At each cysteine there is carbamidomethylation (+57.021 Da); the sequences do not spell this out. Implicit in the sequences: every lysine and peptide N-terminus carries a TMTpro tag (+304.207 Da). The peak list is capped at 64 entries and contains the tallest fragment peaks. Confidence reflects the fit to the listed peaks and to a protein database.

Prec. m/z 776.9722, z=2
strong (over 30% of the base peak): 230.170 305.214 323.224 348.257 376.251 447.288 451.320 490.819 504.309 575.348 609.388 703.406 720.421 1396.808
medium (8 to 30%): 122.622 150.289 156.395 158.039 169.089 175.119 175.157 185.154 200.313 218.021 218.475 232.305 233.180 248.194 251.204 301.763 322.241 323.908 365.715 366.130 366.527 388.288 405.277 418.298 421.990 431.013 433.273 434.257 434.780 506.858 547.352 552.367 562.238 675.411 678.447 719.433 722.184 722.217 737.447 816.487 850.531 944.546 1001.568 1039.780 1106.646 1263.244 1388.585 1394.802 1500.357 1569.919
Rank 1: AAGAQIQGTK (confidence 0.99)
Modified residues: only the fixed ones | Calculated monoisotopic mass: 1551.9230 Da | Mass error: +4.4 ppm | Bonds covered: 9 of 9 | Source protein: proton-translocating NAD(P)(+) transhydrogenase (Nnt, A0A8I6A0P0) | Taxon: Rattus norvegicus | Order not shown by the fragments: none
Matched peaks:
- tag ion, 305.214
- a1, 348.257
- b1, 376.251
- b2, 447.288
- y1, 451.320
- b3, 504.309
- a4, 547.352
- y2, 552.367
- b4, 575.348
- y3, 609.388
- a5, 675.411
- b5, 703.406
- y4-H2O, 719.433
- y4-NH3, 720.421
- y4, 737.447
- b6, 816.487
- y5, 850.531
- b7, 944.546
- b8, 1001.568
- y8, 1106.646

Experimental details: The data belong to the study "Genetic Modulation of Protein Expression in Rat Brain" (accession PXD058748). The sample derives from Rattus norvegicus. Experimental condition: material: whole brain. Digestion of the proteins employed trypsin. Peptides were fragmented with HCD and the spectra were recorded on Orbitrap Fusion.